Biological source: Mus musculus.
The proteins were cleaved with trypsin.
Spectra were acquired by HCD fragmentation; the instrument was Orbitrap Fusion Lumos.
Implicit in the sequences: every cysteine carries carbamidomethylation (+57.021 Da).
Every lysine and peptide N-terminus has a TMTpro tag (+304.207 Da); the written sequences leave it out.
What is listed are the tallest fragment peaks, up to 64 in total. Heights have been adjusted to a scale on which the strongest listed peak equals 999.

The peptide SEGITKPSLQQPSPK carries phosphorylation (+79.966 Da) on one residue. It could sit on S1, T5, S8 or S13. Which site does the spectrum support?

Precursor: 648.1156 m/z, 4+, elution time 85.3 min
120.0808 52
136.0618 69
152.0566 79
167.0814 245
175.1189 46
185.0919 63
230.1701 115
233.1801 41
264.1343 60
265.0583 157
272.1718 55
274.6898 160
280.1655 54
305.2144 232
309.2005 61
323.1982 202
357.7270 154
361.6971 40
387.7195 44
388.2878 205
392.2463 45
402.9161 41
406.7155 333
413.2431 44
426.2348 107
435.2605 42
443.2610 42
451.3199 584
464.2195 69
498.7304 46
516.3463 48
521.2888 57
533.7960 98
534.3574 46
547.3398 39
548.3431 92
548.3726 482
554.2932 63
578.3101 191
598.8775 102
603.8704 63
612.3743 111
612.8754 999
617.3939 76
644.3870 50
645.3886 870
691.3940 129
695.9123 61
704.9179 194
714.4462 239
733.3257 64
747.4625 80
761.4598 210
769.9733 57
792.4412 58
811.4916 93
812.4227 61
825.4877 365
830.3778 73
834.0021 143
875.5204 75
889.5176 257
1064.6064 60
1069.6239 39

Evidence: y4²⁺ at 406.7155, b10²⁺ at 825.4877 and b11²⁺ at 889.5176. Fits S13. Does not fit S8. When tested against y4²⁺ at 406.7155, b6²⁺ at 612.8754 and b10²⁺ at 825.4877, the placement at S13 holds and the placement at T5 does not. The signal assigned to y4²⁺ at 406.7155, b6²⁺ at 612.8754 and b10²⁺ at 825.4877 is compatible with S13 and not with S1. The site of modification is S13; the peptide is SEGITKPSLQQPS(+79.97)PK.

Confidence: 0.99
Fragment matches: PS-H2O internal at 167.0814 | PS internal at 185.0919 | PS(+79.97) internal at 265.0583 | y2²⁺ at 274.6898 | tag ion at 305.2144 | y3-H3PO4²⁺ at 309.2005 | y4-H3PO4²⁺ at 357.7270 | b1 at 392.2463 | y4²⁺ at 406.7155 | PSLQ internal at 426.2348 | y1 at 451.3199 | TK-H2O internal at 516.3463 | b2 at 521.2888 | TK internal at 534.3574 | y2 at 548.3726 | PSLQQ internal at 554.2932 | b3 at 578.3101 | b6-H2O²⁺ at 603.8704 | b6²⁺ at 612.8754 | y3-H3PO4 at 617.3939 | b4 at 691.3940 | b8-H2O²⁺ at 695.9123 | b8²⁺ at 704.9179 | y4-H3PO4 at 714.4462 | b9²⁺ at 761.4598 | b5 at 792.4412 | y4 at 812.4227 | b10²⁺ at 825.4877 | b11²⁺ at 889.5176